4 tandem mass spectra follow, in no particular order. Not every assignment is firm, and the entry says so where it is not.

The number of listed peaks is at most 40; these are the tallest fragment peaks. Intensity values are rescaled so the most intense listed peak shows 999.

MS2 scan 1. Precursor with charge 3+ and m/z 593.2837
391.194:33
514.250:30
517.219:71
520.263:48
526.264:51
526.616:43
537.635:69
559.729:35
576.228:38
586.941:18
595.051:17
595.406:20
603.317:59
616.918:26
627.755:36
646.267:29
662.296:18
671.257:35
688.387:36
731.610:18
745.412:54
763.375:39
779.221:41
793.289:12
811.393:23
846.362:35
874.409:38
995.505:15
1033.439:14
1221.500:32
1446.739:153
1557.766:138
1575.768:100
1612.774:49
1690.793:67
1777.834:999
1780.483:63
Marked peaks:
m/z 688.387: y6
m/z 745.412: y7 +G
m/z 1446.739: y12
m/z 1575.768: y13 +E
m/z 1690.793: y14 +D
m/z 1033.439: b8
m/z 517.219: b8++
m/z 1557.766: y13-H2O
m/z 1777.834: prec
First choice: SDEDKDK[hydroxyisobutyryl]EGEALEVK
Confidence in the match: 0.30
Close rivals: SDEDK[hydroxyisobutyryl]DKEGEALEVK (0.05); anything else (0.65)
Too few site-determining ions to place the modification firmly.
Observed mass: 1776.829 Da

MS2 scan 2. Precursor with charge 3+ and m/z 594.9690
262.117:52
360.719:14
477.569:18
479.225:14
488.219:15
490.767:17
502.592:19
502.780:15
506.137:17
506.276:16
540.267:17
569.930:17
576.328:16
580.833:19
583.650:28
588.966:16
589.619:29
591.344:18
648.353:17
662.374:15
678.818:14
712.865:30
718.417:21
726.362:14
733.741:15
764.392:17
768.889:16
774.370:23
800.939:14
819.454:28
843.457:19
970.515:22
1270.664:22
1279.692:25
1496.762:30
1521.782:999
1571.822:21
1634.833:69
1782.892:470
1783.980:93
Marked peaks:
m/z 718.417: y6
m/z 819.454: y7 +T
m/z 648.353: y11++
m/z 712.865: y12++ +E
m/z 1521.782: y13 +P
m/z 262.117: b2 +FN
m/z 488.219: b4 +PE
m/z 588.966: prec-H2O+++
m/z 1782.892: prec
First choice: FNPETDFLTGKDGK[hydroxyisobutyryl]K
Confidence in the match: 0.20
Close rivals: FNPETDFLTGK[hydroxyisobutyryl]DGKK (0.10); FNPETDFLTGKDGKK[hydroxyisobutyryl] (0.10); anything else (0.60)
Too few site-determining ions to place the modification firmly.
Observed mass: 1781.885 Da

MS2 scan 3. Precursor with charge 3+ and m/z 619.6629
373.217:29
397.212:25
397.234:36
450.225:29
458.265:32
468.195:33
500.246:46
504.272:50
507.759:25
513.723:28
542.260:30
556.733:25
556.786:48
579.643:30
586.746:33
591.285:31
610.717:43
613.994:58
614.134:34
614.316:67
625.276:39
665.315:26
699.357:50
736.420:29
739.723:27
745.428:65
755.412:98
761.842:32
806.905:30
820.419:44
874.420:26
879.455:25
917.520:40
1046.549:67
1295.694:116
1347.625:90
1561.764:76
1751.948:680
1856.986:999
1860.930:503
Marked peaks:
m/z 745.428: y6
m/z 373.217: y6++
m/z 917.520: y8 +AT
m/z 1046.549: y9 +E
m/z 879.455: y16++
m/z 556.786: b11++
m/z 699.357: b13++ +WV
m/z 397.212: b3-H2O
m/z 665.315: b7-H2O
m/z 613.994: prec-NH3+++
m/z 1856.986: prec
First choice: VK[Lactyl]DGPGGKEATWVVDVK
Confidence in the match: 0.20
Close rivals: VKDGPGGK[Lactyl]EATWVVDVK (0.15); anything else (0.65)
Too few site-determining ions to place the modification firmly.
Observed mass: 1855.967 Da

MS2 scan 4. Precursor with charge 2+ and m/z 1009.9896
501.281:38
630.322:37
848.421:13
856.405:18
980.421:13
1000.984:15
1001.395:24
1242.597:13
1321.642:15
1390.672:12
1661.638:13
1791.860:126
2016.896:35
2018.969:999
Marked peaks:
m/z 501.281: y5
m/z 630.322: y6 +E
m/z 848.421: y8 +AF
m/z 1321.642: y12
m/z 856.405: b9
m/z 1242.597: b12 +EK[Carboxymethyl]A
m/z 1390.672: y13-H2O
m/z 1000.984: prec-H2O++
m/z 2018.969: prec
First choice: VEPVDASGTEK[Carboxymethyl]AFEPATGR
Confidence in the match: 0.40
Close rivals: anything else (0.60)
Observed mass: 2017.965 Da

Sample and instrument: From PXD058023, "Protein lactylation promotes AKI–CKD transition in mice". The specimen is from Mus musculus. Proteolysis was carried out with trypsin. Instrument for these spectra: timsTOF Pro. Fragments with a clear isotope pattern were recalculated as singly charged ions.